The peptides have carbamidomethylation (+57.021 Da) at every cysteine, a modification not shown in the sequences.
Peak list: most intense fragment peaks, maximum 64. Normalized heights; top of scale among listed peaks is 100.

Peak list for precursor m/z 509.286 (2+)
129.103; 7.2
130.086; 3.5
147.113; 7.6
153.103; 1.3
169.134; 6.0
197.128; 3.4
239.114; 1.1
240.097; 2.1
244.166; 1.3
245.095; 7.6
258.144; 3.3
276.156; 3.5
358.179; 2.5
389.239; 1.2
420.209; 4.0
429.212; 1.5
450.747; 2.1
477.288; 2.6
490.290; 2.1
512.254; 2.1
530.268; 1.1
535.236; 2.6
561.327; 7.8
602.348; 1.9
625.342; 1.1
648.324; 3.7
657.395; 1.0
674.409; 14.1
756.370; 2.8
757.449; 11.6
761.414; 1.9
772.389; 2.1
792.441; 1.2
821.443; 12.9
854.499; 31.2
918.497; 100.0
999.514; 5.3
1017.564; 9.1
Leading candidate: VPM(ox)IATLEK [very high, 99%]
Modifications: oxidation on M3; Elemental formula: C45H80N10O14S; Calculated monoisotopic mass: 1016.5576 Da; Intensity explained: 87%; Bond coverage: 8 of 8; Protein: Lysine--tRNA ligase (LOC113493447, A0A7E5VG71); Protein positions: 395-403; Species: Trichoplusia ni; Measured neutral mass: 1016.557 Da
Explained peaks: {"y1-H2O": 129.103, "y1-NH3": 130.086, "y1": 147.113, "a2": 169.134, "b2": 197.128, "PM(ox) internal": 245.095, "y2-H2O": 258.144, "y2": 276.156, "PM(ox)I internal": 358.179, "y3": 389.239, "y8-H2O++": 450.747, "p-CH4SO++": 477.288, "y4": 490.290, "PM(ox)IAT internal": 530.268, "y5": 561.327, "y6": 674.409, "y7-CH4SO": 757.449, "y7": 821.443, "y8-CH4SO": 854.499, "y8": 918.497, "p": 1017.564}

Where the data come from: The study's record names Spodoptera frugiperda and Trichoplusia ni. Sample conditions: strain: High Five; material: cells; extract: tryptic peptides, high pH reversed-phase prefractionated; method: MaxQuant Andromeda peak list, HCD FTMS. The peptides come from proteins digested with trypsin. Where isotope peaks gave a fragment's charge, it was converted to its singly charged m/z.